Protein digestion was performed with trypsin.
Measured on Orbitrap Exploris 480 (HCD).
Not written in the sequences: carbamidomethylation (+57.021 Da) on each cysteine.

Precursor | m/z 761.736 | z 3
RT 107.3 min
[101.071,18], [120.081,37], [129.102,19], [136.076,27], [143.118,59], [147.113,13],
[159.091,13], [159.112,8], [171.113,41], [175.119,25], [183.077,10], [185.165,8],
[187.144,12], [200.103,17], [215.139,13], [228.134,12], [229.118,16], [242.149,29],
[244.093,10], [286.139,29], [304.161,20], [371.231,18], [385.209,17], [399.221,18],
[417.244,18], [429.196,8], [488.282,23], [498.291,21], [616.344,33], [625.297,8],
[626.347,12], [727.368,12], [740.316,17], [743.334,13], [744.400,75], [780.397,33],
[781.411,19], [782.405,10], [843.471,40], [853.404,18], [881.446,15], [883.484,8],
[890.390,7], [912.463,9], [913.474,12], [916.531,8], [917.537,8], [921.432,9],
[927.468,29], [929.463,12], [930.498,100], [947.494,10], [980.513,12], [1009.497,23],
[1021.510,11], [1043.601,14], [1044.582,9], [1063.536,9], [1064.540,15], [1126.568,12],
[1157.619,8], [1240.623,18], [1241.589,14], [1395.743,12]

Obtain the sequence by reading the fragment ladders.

Converting the precursor at m/z 761.736 (3+) to neutral mass gives 2282.186 Da.

The y ladder begins at 19.018 (water plus a proton) and is read from the C-terminus:
y1 175.119: +156.101 = R
y2 304.161: +129.042 = E
y3 417.244: +113.083 = L/I
y4 488.282: +71.038 = A
y5 616.344: +128.062 = Q
y6 744.400: +128.056 = Q
y7 843.471: +99.071 = V
y8 930.498: +87.027 = S
y9 1043.601: +113.103 = L/I
Beyond the last y ion, up to the whole peptide (MH+): 1239.59 = an unread stretch

Start at 1.007 (a proton) and follow the b series from the N-terminus:
b2 229.118: +228.111 = a gap consistent with D + L/I, or E + V, or M + P
b3 286.139: +57.021 = G
b4 399.221: +113.082 = L/I
b5 498.291: +99.070 = V
b6 626.347: +128.056 = Q
b? 883.484: +257.137 = a gap consistent with E + K, or R + T
b? 1126.568: +243.084 = a gap consistent with D + Q, or E + N, or G + W
b? 1240.623: +114.055 = N

Result: <gap 228.111>GLVQ<gap 257.137><gap 243.084>NLSVQQALER, incomplete where a mass is shown. L = Leu or Ile.

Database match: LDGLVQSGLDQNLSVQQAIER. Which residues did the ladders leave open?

228.111: LD, 228.111 by calculation
257.137: SGL, 257.138 by calculation
243.084: DQ, 243.086 by calculation
Peptide mass: 2282.187 Da (calculated).

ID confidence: 0.99
Annotated peaks:
mz,ion
175.12,y(1) +R
304.16,y(2) +E
417.24,y(3) +I
488.28,y(4) +A
616.34,y(5) +Q
744.40,y(6) +Q
843.47,y(7) +V
930.50,y(8) +S
1043.60,y(9) +L
1157.62,y(10) +N
229.12,b(2) +LD
286.14,b(3) +G
399.22,b(4) +L
498.29,b(5) +V
626.35,b(6) +Q
883.48,b(9) +SGL
1126.57,b(11) +DQ
1240.62,b(12) +N
727.37,y(6)-NH3
913.47,y(8)-NH3
980.51,b(10)-H2O
371.23,a(4)
143.12,int(GL-CO)
171.11,int(GL)
200.10,int(QA)
228.13,int(VQ)
244.09,int(DQ)
385.21,int(DGLV)
101.07,immonium Q